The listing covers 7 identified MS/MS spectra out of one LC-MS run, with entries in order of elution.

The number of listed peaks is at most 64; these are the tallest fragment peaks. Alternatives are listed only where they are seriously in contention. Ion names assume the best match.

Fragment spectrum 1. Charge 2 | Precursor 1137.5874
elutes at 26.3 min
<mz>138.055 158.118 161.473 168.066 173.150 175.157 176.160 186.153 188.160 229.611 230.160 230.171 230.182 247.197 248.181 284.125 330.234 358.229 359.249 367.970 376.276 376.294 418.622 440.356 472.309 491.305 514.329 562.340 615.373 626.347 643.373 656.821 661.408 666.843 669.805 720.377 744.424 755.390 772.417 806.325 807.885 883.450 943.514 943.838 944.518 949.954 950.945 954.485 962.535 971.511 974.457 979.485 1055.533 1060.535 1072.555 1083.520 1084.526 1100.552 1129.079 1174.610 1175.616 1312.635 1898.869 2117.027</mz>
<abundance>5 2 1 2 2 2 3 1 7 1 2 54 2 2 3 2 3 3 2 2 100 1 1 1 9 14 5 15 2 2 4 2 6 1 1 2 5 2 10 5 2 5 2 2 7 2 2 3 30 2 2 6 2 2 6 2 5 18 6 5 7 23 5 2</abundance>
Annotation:
376.276 → y1
491.305 → y2
562.340 → y3
661.408 → y4
962.535 → y7
1174.610 → y9
358.229 → b1
514.329 → b2
643.373 → b3
772.417 → b4
971.511 → b6
1100.552 → b7
1312.635 → b9
656.821 → b9++
949.954 → b15++
359.249 → y1-NH3
944.518 → y7-H2O
1060.535 → y8-NH3
807.885 → y13-NH3++
626.347 → b3-NH3
755.390 → b4-NH3
883.450 → b5-NH3
954.485 → b6-NH3
1083.520 → b7-NH3
330.234 → a1
615.373 → a3
744.424 → a4
943.514 → a6
1072.555 → a7
1129.079 → prec-NH3++
230.171 → whole tag
1175.616 → y9 13C
Sequence: (tmt)-QREEQAEPDGTE(me)VADK(tmt) (high, 85%)
Intensity explained: 80%
Bond coverage: 11 of 15
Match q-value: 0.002

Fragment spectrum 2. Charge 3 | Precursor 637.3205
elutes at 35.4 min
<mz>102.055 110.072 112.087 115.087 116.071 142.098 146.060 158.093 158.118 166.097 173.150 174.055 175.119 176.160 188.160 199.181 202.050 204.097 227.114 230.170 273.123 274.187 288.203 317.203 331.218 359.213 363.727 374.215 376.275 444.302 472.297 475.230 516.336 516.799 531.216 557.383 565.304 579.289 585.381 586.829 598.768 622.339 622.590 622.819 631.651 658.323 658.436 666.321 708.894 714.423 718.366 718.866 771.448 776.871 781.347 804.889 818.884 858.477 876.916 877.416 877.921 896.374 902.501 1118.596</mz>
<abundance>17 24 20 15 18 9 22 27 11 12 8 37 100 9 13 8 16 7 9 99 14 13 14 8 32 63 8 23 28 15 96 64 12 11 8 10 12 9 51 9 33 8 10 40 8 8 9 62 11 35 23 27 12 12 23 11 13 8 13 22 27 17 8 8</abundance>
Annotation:
175.119 → y1
274.187 → y2
579.289 → y4
666.321 → y5
781.347 → y6
896.374 → y7
598.768 → y10++
359.213 → b1
472.297 → b2
585.381 → b3
714.423 → b4
771.448 → b5
858.477 → b6
565.304 → b8++
622.819 → b9++
818.884 → b12++
158.093 → y1-NH3
475.230 → y3-NH3
331.218 → a1
444.302 → a2
557.383 → a3
631.651 → prec-NH3+++
102.055 → imm(E)
112.087 → imm(R-NH3)
230.170 → whole tag
Sequence: (tmt)-ELIEGSRDDSSW(diox)VR (high, 90%)
Intensity explained: 62%
Bond coverage: 12 of 13
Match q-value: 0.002

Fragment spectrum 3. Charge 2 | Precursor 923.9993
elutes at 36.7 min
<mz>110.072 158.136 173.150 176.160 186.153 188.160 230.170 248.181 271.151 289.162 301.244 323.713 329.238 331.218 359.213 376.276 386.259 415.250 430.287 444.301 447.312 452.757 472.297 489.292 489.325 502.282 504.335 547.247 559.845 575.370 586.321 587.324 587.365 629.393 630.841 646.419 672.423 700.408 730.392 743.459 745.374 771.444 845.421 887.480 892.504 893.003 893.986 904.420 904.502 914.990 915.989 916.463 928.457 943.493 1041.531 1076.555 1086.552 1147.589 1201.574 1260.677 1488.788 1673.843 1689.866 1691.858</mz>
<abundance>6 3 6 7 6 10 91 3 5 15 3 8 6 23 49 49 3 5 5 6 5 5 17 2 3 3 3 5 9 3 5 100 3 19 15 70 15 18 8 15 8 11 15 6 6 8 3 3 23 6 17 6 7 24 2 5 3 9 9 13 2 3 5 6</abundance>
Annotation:
376.276 → y1
646.419 → y3
904.502 → y5
1076.555 → y7
1147.589 → y8
1260.677 → y9
630.841 → y9++
1488.788 → y11
359.213 → b1
472.297 → b2
587.324 → b3
700.408 → b4
771.444 → b5
943.493 → b7
1086.552 → b8
1201.574 → b9
629.393 → y3-NH3
887.480 → y5-NH3
331.218 → a1
444.301 → a2
914.990 → prec-H2O++
271.151 → internal NR
230.170 → whole tag
Sequence: (tmt)-ELDIAGDE(me)DNRK(tmt) (high, 90%)
Intensity explained: 69%
Bond coverage: 9 of 11
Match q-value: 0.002

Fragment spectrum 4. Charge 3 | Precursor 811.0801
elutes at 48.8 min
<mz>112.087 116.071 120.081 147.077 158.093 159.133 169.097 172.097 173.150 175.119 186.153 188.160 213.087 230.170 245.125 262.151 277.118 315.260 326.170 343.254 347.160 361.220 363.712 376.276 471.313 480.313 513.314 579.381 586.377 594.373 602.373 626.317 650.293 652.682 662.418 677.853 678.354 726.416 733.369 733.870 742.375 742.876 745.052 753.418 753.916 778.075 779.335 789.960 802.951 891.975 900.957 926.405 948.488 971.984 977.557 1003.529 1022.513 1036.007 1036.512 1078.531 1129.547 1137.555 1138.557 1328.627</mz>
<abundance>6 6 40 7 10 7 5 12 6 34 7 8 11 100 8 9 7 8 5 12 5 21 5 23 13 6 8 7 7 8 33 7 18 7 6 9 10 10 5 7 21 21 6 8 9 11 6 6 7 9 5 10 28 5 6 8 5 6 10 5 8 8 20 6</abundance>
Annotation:
175.119 → y1
262.151 → y2
361.220 → y3
650.293 → y5
779.335 → y6
926.405 → y7
677.853 → y9++
742.375 → y10++
948.488 → b5
753.418 → b8++
1036.007 → b12++
158.093 → y1-NH3
245.125 → y2-NH3
733.369 → y10-H2O++
112.087 → imm(R-NH3)
120.081 → imm(F)
230.170 → whole tag
678.354 → y9++ 13C
733.870 → y10-H2O++ 13C
742.876 → y10++ 13C
753.916 → b8++ 13C
1036.512 → b12++ 13C
Sequence: (tmt)-VFEK(succ)DEAK(tmt)FEC(cam)EVSR (high, 85%)
Intensity explained: 53%
Bond coverage: 8 of 14
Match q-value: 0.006

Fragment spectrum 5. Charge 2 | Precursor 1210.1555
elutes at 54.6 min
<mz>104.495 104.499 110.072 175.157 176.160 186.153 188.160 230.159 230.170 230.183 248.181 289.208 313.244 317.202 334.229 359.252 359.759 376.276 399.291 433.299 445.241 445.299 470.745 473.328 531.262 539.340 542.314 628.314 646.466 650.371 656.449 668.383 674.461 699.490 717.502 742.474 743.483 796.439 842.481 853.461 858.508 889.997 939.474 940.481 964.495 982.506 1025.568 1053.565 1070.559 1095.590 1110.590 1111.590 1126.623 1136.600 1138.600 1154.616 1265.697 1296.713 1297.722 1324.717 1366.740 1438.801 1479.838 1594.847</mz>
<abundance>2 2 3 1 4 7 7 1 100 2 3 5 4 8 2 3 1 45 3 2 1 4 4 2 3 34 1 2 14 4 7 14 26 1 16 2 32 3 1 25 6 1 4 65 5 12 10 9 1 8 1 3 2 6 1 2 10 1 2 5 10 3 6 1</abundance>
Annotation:
376.276 → y1
539.340 → y2
668.383 → y3
796.439 → y4
853.461 → y5
982.506 → y6
1095.590 → y7
1265.697 → y9
1366.740 → y10
1479.838 → y11
1594.847 → y12
317.202 → b1
674.461 → b2
940.481 → b4
1053.565 → b5
1154.616 → b6
1324.717 → b8
359.252 → y1-NH3
650.371 → y3-H2O
964.495 → y6-H2O
656.449 → b2-H2O
1136.600 → b6-H2O
289.208 → a1
646.466 → a2
1025.568 → a5
1126.623 → a6
230.170 → whole tag
Sequence: (tmt)-SK(tmt)C(triox)DITGLIEGQEYK(tmt) (high, 90%)
Intensity explained: 76%
Bond coverage: 13 of 14

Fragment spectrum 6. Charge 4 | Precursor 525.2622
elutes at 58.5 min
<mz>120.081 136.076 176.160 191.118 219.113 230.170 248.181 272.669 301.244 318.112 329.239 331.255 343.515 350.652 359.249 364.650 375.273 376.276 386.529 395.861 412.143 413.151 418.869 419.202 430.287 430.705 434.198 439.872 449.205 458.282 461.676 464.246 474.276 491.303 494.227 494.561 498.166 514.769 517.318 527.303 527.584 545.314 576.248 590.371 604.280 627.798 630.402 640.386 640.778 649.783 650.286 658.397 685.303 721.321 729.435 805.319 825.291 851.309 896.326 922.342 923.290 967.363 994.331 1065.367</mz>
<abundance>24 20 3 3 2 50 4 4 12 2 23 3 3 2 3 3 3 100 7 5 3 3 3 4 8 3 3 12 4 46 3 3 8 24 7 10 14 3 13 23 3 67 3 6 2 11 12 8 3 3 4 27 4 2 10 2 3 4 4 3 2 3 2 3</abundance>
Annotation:
376.276 → y1
491.303 → y2
590.371 → y3
576.248 → y7++
649.783 → y8++
685.303 → y9++
329.239 → b1
458.282 → b2
545.314 → b3
658.397 → b4
729.435 → b5
359.249 → y1-NH3
474.276 → y2-NH3
640.778 → y8-H2O++
527.303 → b3-H2O
640.386 → b4-H2O
301.244 → a1
430.287 → a2
517.318 → a3
630.402 → a4
191.118 → internal AF-CO
219.113 → internal AF
120.081 → imm(F)
136.076 → imm(Y)
230.170 → whole tag
Sequence: (tmt)-VESLAAFAEC(cam)YVDK(tmt) + a calcium ion in place of two protons (+37.947 Da) (site open) (high, 90%)

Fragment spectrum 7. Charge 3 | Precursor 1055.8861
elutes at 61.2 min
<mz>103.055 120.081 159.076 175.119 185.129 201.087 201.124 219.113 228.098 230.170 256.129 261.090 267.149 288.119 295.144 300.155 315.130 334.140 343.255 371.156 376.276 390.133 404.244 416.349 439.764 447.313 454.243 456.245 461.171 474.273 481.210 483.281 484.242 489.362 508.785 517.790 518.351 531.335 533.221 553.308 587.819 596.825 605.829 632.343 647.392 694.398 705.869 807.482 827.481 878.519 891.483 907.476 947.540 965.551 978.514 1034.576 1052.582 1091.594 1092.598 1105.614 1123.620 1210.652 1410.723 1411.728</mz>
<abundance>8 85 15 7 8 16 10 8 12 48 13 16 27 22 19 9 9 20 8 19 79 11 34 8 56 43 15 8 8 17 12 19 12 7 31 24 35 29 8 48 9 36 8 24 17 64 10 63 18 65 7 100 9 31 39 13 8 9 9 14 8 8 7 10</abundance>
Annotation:
376.276 → y1
447.313 → y2
518.351 → y3
647.392 → y4
907.476 → y6
454.243 → y6++
978.514 → y7
1091.594 → y8
531.335 → b3
694.398 → b4
807.482 → b5
878.519 → b6
965.551 → b7
1052.582 → b8
1123.620 → b9
1210.652 → b10
1410.723 → b12
947.540 → b7-H2O
1034.576 → b8-H2O
1105.614 → b9-H2O
159.076 → internal AS
185.129 → internal LA
201.087 → internal AE
201.124 → internal SL
219.113 → internal FA
261.090 → internal PM(diox)
267.149 → internal FF-CO
288.119 → internal SAE
295.144 → internal FF
300.155 → internal ADI
334.140 → internal FAD
390.133 → internal PM(diox)E
461.171 → internal APM(diox)E
481.210 → internal FFAD
120.081 → imm(F)
230.170 → whole tag
1092.598 → y8 13C
1411.728 → b12 13C
Sequence: (tmt)-TSLYLASSASAEFFADIALAPM(diox)EAAK(tmt) (high, 90%)
Intensity explained: 69%
Bond coverage: 16 of 25
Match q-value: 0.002

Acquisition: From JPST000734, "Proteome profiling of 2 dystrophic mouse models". This one is from Mus musculus. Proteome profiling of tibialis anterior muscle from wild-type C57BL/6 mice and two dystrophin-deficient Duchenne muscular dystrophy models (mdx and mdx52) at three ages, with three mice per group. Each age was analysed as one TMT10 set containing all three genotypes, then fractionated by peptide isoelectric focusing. Recorded for this sample: strain: C57BL/6 background; material: tibialis anterior muscle; health: mixed: healthy and Duchenne muscular dystrophy models; time: 16 weeks of age; multiplexed genotypes: wild type, mdx, mdx52 (3 mice each); fraction: IEF fraction 28. Protease for the digest: trypsin. Acquisition: HCD on Q Exactive.